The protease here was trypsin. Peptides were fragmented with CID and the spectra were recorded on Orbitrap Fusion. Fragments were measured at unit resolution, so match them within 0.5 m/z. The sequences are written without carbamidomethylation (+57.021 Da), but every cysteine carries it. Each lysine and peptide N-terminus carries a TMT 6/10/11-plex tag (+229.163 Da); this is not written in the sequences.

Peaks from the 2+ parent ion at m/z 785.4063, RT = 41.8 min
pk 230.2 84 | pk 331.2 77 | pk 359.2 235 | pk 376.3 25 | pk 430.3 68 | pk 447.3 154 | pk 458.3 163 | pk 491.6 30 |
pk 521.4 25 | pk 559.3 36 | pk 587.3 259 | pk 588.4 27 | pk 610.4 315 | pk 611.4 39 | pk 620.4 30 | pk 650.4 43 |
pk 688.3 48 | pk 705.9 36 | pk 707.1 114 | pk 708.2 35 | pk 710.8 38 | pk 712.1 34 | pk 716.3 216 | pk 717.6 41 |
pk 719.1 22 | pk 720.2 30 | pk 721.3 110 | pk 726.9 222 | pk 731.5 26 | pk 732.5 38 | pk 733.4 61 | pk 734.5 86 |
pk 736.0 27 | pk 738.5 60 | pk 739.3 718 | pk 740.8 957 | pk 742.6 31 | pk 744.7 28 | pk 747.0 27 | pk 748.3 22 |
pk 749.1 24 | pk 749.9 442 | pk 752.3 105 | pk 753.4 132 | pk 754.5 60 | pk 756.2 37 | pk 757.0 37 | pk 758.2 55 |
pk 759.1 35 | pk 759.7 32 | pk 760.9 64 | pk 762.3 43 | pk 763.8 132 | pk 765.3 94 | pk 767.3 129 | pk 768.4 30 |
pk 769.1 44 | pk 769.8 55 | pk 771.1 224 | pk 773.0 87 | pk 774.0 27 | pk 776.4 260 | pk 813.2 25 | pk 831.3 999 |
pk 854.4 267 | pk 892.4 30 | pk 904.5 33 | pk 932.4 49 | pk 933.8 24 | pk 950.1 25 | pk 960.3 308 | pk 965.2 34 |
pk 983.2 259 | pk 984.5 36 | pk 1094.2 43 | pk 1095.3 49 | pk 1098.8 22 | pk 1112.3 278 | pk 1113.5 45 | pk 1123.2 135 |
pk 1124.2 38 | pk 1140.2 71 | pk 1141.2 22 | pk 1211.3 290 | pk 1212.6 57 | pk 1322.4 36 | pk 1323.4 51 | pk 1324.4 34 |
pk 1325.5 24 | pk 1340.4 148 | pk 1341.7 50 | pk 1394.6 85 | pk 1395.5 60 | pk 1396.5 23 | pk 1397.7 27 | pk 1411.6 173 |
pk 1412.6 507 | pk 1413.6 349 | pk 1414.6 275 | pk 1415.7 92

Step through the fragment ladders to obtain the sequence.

The neutral mass is 1568.798 Da for the 2+ precursor at m/z 785.4063.

Beginning at water plus a proton (19.018), read the y ions from the C-terminus:
y2 447.3: +428.3 = a gap that fits A + K(+229.16) (order open)
y3 610.4: +163.1 = Y
y4 739.3: +128.9 = E
y5 854.4: +115.1 = D
y6 983.2: +128.8 = E
y7 1112.3: +129.1 = E
y8 1211.3: +99.0 = V
Going from the last y ion to the whole peptide (MH+): 358.5 = E with the terminal +229.16

From the N-terminus, the b series, with one proton (1.007) as its origin:
b1 359.2: +358.2 = E with the terminal +229.16
b2 458.3: +99.1 = V
b3 587.3: +129.0 = E
b4 716.3: +129.0 = E
b5 831.3: +115.0 = D
b6 960.3: +129.0 = E
From the final b ion to the full peptide (MH+, water subtracted): 591.5 = a stretch that the mass alone does not identify

Partial sequence: EVEEDEY[428.3].

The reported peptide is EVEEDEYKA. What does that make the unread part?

428.3 Da is K(+229.16)A, whose residues add up to 428.295.
Total: 1568.798 Da calculated, 1568.798 Da from the precursor.

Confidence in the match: 99%
Peak labels: [(831.3, "b5"), (740.8, "b8(2+)"), (739.3, "y4"), (610.4, "y3"), (960.3, "b6"), (1211.3, "y8"), (1112.3, "y7"), (854.4, "y5"), (776.4, "precursor-H2O(2+)"), (983.2, "y6"), (587.3, "b3"), (359.2, "b1"), (716.3, "b4"), (458.3, "b2"), (447.3, "y2"), (721.3, "y4-H2O"), (331.2, "a1"), (932.4, "a6"), (688.3, "a4"), (611.4, "y3 iso1"), (559.3, "a3"), (588.4, "b3 iso1")]